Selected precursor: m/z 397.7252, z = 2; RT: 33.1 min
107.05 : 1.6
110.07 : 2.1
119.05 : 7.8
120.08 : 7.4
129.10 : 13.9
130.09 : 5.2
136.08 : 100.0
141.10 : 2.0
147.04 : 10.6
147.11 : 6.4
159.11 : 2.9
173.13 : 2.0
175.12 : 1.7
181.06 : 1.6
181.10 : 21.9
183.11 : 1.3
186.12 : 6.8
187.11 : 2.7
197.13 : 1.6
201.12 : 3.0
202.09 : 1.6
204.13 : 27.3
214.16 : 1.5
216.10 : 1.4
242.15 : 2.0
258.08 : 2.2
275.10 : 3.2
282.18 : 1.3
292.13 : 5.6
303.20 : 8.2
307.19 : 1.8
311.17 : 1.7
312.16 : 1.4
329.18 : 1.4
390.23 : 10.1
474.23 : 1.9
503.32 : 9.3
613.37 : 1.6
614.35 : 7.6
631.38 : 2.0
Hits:
  YQLSVGK: 99%
Error: +3.1 ppm; Bonds covered: 6 of 6; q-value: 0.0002; Source protein: Fibrinogen beta chain (FGB, F6PH38); Position in protein: 372-378; Taxon: Equus caballus
Fragment assignments:
107.05 : 1.6 unknown
110.07 : 2.1 unknown
119.05 : 7.8 unknown
120.08 : 7.4 unknown
129.10 : 13.9 y1-H2O
130.09 : 5.2 y1-NH3
136.08 : 100.0 imm Y
141.10 : 2.0 unknown
147.04 : 10.6 unknown
147.11 : 6.4 y1
159.11 : 2.9 unknown
173.13 : 2.0 internal LS-CO
175.12 : 1.7 unknown
181.06 : 1.6 unknown
181.10 : 21.9 unknown
183.11 : 1.3 internal LS-H2O
186.12 : 6.8 y2-H2O
187.11 : 2.7 y2-NH3
197.13 : 1.6 unknown
201.12 : 3.0 internal LS
202.09 : 1.6 unknown
204.13 : 27.3 y2
214.16 : 1.5 internal QL-CO
216.10 : 1.4 unknown
242.15 : 2.0 internal QL
258.08 : 2.2 unknown
275.10 : 3.2 b2-NH3
282.18 : 1.3 unknown
292.13 : 5.6 b2
303.20 : 8.2 y3
307.19 : 1.8 y6-H2O 2+
311.17 : 1.7 internal QLS-H2O
312.16 : 1.4 unknown
329.18 : 1.4 internal QLS
390.23 : 10.1 y4
474.23 : 1.9 b4-H2O
503.32 : 9.3 y5
613.37 : 1.6 y6-H2O
614.35 : 7.6 y6-NH3
631.38 : 2.0 y6

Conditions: Source species: Equus caballus. Experimental condition: material: synovial fluid; extract: ProteoMiner depleted. The enzyme used for digestion was trypsin. Run on Q Exactive.